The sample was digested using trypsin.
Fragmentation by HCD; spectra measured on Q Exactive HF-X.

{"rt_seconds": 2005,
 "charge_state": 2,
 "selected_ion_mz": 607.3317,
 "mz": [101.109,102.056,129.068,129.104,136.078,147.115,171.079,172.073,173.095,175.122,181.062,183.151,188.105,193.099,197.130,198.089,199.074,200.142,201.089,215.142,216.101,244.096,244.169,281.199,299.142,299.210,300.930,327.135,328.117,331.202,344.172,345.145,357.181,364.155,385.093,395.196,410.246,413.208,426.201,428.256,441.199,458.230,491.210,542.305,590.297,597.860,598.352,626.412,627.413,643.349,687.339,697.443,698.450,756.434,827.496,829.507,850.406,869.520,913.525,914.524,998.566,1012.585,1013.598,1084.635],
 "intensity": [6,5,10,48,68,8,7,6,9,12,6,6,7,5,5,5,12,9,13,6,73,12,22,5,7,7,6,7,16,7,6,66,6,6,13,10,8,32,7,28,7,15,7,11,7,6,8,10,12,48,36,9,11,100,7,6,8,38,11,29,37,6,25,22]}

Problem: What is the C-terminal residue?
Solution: Lysine, symbol K.

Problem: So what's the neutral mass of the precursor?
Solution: Neutral mass = 2 × (m/z − 1.00728) = 1212.649 Da.

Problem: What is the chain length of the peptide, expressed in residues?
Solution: Number of residues: 11.

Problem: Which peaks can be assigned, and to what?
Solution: 147.115 [y(1) +K] | 244.169 [y(2) +P] | 331.202 [y(3) +S] | 428.256 [y(4) +P] | 542.305 [y(5) +N] | 643.349 [y(6) +T] | 756.434 [y(7) +I] | 869.520 [y(8) +I] | 998.566 [y(9) +E] | 216.101 [b(2) +TN] | 345.145 [b(3) +E] | 458.230 [b(4) +I] | 129.104 [y(1)-H2O] | 410.246 [y(4)-H2O] | 198.089 [b(2)-H2O] | 199.074 [b(2)-NH3] | 327.135 [b(3)-H2O] | 328.117 [b(3)-NH3] | 441.199 [b(4)-NH3] | 188.105 [a(2)] | 197.130 [internal IT-H2O] | 215.142 [internal IT] | 244.096 [internal NE] | 357.181 [internal NEI] | 101.109 [imm. K] | 102.056 [imm. E]

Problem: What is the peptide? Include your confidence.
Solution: TNEIITNPSPK
Confidence: 99%
Probable second peptide in the scan: KAVSEAPILQR (2+, m/z 606.37): 175.122 [y(1)] | 200.142 [b(2)] | 299.210 [b(3)] | 697.443 [y(6)] | 913.525 [y(8)] | 1012.585 [y(9)]